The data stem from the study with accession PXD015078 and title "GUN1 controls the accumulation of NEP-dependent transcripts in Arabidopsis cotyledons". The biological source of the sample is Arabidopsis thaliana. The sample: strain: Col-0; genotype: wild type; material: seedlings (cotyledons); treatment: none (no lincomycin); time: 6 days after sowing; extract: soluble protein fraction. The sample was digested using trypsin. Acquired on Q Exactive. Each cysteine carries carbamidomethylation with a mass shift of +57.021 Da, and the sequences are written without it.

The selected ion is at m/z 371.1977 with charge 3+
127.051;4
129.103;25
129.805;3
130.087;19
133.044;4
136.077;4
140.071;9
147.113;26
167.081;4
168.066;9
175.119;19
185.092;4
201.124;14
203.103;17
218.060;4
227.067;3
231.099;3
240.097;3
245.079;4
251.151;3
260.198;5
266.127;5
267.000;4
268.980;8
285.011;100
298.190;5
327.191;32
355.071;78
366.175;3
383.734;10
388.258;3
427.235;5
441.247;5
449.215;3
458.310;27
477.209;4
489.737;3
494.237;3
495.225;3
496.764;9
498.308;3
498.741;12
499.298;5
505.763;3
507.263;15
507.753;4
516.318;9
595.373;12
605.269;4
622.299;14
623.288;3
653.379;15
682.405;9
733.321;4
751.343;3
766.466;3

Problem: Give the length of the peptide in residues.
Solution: Length: 9 residues.

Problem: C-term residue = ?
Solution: Lysine, i.e. K.

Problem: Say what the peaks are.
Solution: 147.113 = y1 | 260.198 = y2 | 388.258 = y3 | 516.318 = y4 | 653.379 = y5 | 327.191 = y5 2+ | 766.466 = y6 | 383.734 = y6 2+ | 441.247 = y7 2+ | 505.763 = y8 2+ | 231.099 = b2 | 129.103 = y1-H2O | 130.087 = y1-NH3 | 498.308 = y4-H2O | 496.764 = y8-H2O 2+ | 203.103 = a2 | 494.237 = internal-DLHQ | 495.225 = internal-EDLH

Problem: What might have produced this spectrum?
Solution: TEDLHQQLK [99%]

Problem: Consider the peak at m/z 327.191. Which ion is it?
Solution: mz=327.191; ion=y5 2+; description=the last 5 residues (HQQLK), charge 2+

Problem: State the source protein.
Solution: Probable N-acetyl-gamma-glutamyl-phosphate reductase, chloroplastic (At2g19940, Q93Z70), residues 311 to 319 (not unique: other genes encoding it, 2).

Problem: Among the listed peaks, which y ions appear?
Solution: y1, y2, y3, y4, y5, y6, y7 and y8.

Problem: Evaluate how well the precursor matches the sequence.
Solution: Computed m/z 371.1963, giving +3.9 ppm error.